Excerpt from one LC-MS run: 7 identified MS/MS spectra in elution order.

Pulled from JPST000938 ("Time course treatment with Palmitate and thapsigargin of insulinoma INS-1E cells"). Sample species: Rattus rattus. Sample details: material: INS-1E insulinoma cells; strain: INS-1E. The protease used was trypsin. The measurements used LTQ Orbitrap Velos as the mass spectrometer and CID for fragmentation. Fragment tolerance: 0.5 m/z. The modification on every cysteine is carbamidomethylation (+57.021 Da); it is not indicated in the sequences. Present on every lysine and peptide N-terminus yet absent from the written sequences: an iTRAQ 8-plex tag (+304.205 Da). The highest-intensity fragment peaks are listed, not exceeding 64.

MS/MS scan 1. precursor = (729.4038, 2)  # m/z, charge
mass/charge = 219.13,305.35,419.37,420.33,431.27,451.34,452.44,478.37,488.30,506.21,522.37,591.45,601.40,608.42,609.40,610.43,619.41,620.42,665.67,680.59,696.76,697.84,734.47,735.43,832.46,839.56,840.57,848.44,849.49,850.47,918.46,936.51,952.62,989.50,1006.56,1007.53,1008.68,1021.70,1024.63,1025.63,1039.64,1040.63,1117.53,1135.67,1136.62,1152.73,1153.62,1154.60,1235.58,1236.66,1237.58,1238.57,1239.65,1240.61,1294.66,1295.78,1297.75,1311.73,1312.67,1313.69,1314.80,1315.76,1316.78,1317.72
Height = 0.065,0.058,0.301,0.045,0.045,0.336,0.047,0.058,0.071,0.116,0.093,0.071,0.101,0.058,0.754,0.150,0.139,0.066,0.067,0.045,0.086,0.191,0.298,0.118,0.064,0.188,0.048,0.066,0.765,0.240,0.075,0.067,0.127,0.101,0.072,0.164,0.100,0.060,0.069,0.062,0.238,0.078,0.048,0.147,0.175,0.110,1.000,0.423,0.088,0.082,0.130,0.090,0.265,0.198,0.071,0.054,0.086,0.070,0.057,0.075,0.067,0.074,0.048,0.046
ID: NSLDDSAK
How sure: 99%
Order not fixed by the main ion series: none
Fragment matches:
- b1, 419.37
- y1, 451.34
- y1 M+1, 452.44
- a2, 478.37
- b2-H2O, 488.30
- b2, 506.21
- y2, 522.37
- b3-H2O, 601.40
- y3, 609.40
- y3 M+1, 610.43
- b3, 619.41
- b3 M+1, 620.42
- b4, 734.47
- b4 M+1, 735.43
- b5-NH3, 832.46
- y5, 839.56
- y5 M+1, 840.57
- b5, 849.49
- b5 M+1, 850.47
- b6-H2O, 918.46
- b6, 936.51
- y6, 952.62
- b7-H2O, 989.50
- b7, 1007.53
- b7 M+1, 1008.68
- y7-H2O, 1021.70
- y7, 1039.64
- y7 M+1, 1040.63

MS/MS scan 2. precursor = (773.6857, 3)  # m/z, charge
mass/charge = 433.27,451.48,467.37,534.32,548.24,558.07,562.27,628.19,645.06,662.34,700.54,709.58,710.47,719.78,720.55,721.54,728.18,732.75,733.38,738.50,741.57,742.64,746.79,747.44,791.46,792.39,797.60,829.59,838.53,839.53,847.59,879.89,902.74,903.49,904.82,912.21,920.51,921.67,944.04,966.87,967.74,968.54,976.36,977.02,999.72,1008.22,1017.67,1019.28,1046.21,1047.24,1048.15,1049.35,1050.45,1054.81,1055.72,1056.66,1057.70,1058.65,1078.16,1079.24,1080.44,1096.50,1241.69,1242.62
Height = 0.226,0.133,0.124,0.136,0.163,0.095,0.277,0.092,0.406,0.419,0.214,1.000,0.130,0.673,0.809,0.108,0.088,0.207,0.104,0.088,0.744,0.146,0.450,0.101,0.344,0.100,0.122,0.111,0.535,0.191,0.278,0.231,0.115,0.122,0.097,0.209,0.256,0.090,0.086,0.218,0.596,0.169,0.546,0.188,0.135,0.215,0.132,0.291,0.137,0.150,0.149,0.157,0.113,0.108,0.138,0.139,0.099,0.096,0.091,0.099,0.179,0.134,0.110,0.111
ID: QEFEERM[+15.9949]EEESQSQGR
How sure: 99%
Order not fixed by the main ion series: E2-F3, R6-M7, S11-R16
Fragment matches:
- b1, 433.27
- a2, 534.32
- b2 or b6(2+), 562.27
- y6, 662.34
- b8(2+), 700.54
- b3, 709.58
- b3 M+1, 710.47
- y12(2+), 741.57
- y7, 791.46
- y7 M+1, 792.39
- b10(2+), 829.59
- b4, 838.53
- b4 M+1, 839.53
- y8, 920.51
- y8 M+1, 921.67
- y15(2+), 944.04
- b5, 967.74
- b5 M+1, 968.54
- y9, 1049.35
- y9 M+1, 1050.45

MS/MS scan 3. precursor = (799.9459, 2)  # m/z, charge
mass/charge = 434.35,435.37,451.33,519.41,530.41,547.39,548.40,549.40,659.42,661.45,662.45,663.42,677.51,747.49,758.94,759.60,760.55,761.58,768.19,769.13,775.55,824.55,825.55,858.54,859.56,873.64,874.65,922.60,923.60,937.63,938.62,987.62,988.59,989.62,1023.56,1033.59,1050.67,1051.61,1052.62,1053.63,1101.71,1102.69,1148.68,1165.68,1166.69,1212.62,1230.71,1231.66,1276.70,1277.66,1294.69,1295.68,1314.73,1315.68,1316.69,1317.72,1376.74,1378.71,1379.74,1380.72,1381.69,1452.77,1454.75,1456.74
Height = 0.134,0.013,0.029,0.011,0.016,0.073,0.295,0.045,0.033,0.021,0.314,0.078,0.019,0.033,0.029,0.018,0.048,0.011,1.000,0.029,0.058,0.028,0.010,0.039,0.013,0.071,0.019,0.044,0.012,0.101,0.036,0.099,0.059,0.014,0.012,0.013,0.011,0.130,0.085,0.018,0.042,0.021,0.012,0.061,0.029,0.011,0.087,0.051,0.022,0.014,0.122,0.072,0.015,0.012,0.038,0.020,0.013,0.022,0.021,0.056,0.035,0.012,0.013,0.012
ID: ELDIM[+15.9949]EPK
How sure: 99%
Protein: 26S proteasome non-ATPase regulatory subunit 2 (Psmd2, Q4FZT9)
Location: 336-343
Order not fixed by the main ion series: none
Fragment matches:
- b1, 434.35
- b1 M+1, 435.37
- y1, 451.33
- b2, 547.39
- y2, 548.40
- y2 M+1, 549.40
- y3-H2O, 659.42
- b3, 662.45
- b3 M+1, 663.42
- y3, 677.51
- a4, 747.49
- b4, 775.55
- y4, 824.55
- y4 M+1, 825.55
- b5, 922.60
- b5 M+1, 923.60
- y5, 937.63
- y5 M+1, 938.62
- b6, 1051.61
- y6, 1052.62
- y6 M+1, 1053.63
- y7, 1165.68
- y7 M+1, 1166.69

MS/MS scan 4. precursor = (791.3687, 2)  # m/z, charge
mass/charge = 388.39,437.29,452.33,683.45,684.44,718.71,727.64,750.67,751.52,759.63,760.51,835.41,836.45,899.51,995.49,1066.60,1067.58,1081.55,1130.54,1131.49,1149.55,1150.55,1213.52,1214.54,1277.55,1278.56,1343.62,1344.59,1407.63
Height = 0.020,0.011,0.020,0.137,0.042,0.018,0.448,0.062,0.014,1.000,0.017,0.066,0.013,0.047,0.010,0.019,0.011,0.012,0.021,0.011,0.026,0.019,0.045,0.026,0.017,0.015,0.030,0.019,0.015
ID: M[+15.9949]ANM[+15.9949]DFVFDR
How sure: 90%
Protein: Cap-specific mRNA (nucleoside-2'-O-)-methyltransferase 1 (Cmtr1, Q5U2Z5)
Location: 239-248
Order not fixed by the main ion series: A2-D5, F6-V7, F8-R10
Fragment matches:
- y3, 437.29
- b1, 452.33
- y5, 683.45
- y5 M+1, 684.44
- b5, 899.51
- y9, 1130.54
- y9 M+1, 1131.49

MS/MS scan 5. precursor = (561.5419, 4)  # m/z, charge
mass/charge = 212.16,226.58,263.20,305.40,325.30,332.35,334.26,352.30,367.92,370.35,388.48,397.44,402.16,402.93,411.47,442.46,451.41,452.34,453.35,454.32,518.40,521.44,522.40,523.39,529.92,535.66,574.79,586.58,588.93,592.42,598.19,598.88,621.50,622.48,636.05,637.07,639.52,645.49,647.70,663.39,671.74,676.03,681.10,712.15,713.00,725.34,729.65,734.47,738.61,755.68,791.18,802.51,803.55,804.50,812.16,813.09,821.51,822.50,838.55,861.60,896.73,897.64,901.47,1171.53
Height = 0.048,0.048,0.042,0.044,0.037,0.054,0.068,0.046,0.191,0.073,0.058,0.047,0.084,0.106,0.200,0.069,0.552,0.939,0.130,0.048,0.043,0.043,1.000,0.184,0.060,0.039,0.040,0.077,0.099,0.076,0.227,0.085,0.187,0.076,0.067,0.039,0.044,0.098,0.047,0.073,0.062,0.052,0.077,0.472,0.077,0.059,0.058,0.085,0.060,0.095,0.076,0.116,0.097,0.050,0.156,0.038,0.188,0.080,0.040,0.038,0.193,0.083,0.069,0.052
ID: M[+15.9949]PNASPEELADM[+15.9949]VAK
How sure: 99%
Protein: Vitamin D-binding protein (Gc, P04276)
Location: 430-444
Order not fixed by the main ion series: P2-N3, P6-E7, L9-A10
Fragment matches:
- b4(2+), 367.92
- b5(2+), 411.47
- y5(2+), 442.46
- y1, 451.41
- b1, 452.34
- b1 M+1, 453.35
- a2, 521.44
- y2, 522.40
- y2 M+1, 523.39
- b8(2+), 588.93
- y8(2+), 598.88
- y3, 621.50
- y3 M+1, 622.48
- b9(2+) or b3-H2O, 645.49
- b10(2+), 681.10
- y10(2+), 712.15
- b4, 734.47
- b11(2+), 738.61
- y11(2+), 755.68
- y12(2+), 791.18
- b12(2+), 812.16
- b5, 821.51
- b5 M+1, 822.50
- b13(2+), 861.60
- y14(2+), 896.73
- b6-NH3, 901.47

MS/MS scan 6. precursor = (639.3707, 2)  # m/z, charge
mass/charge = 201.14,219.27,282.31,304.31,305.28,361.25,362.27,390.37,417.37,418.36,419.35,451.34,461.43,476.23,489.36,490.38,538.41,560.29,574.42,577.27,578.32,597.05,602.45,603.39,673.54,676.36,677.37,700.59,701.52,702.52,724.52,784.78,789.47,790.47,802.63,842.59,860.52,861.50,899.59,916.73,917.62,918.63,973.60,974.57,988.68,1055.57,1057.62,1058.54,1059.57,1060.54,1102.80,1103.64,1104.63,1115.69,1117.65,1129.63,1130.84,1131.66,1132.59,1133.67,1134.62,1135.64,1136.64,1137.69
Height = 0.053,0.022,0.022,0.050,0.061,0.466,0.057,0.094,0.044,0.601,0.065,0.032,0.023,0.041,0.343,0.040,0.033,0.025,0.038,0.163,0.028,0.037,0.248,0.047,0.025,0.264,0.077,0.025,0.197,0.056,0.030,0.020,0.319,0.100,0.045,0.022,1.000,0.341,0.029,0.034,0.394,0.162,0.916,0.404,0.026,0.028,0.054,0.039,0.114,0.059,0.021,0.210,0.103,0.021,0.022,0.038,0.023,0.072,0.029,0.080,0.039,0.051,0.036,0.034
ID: LALVTDADR
How sure: 99%
Order not fixed by the main ion series: none
Fragment matches:
- y3, 361.25
- y3 M+1, 362.27
- a1, 390.37
- b1, 418.36
- b1 M+1, 419.35
- a2, 461.43
- y4, 476.23
- b2, 489.36
- b2 M+1, 490.38
- y5-NH3, 560.29
- a3, 574.42
- y5, 577.27
- y5 M+1, 578.32
- b3, 602.45
- b3 M+1, 603.39
- a4, 673.54
- y6, 676.36
- y6 M+1, 677.37
- b4, 701.52
- b4 M+1, 702.52
- y7, 789.47
- y7 M+1, 790.47
- b5, 802.63
- y8, 860.52
- y8 M+1, 861.50
- b6-H2O, 899.59
- b6, 917.62
- b6 M+1, 918.63
- b7, 988.68
- b8, 1103.64
- b8 M+1, 1104.63

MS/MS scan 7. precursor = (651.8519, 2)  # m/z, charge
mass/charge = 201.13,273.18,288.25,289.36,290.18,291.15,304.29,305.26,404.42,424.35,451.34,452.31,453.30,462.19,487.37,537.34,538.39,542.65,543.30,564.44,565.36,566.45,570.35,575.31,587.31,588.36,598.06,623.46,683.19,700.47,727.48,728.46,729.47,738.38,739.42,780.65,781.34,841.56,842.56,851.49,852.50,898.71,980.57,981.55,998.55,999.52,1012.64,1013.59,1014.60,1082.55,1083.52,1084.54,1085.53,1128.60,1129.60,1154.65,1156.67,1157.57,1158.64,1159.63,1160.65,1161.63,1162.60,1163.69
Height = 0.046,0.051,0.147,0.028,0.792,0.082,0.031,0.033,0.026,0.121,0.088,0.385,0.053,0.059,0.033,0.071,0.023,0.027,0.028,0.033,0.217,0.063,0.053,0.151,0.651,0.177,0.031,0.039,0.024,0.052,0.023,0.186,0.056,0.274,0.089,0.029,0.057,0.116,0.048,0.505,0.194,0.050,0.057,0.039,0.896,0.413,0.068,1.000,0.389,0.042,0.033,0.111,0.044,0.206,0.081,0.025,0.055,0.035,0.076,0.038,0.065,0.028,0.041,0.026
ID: FLYLGDDR
How sure: 99%
Protein: Guanine deaminase (Gda, Q9WTT6)
Location: 428-435
Order not fixed by the main ion series: none
Fragment matches:
- y2-NH3, 273.18
- y5(2+), 288.25
- y2, 290.18
- a1, 424.35
- b1, 452.31
- b1 M+1, 453.30
- y4, 462.19
- a2, 537.34
- b2, 565.36
- b2 M+1, 566.45
- y5, 575.31
- a3, 700.47
- b3, 728.46
- b3 M+1, 729.47
- y6, 738.38
- y6 M+1, 739.42
- b4, 841.56
- b4 M+1, 842.56
- y7, 851.49
- y7 M+1, 852.50
- b5, 898.71
- b6, 1013.59
- b6 M+1, 1014.60
- b7, 1128.60
- b7 M+1, 1129.60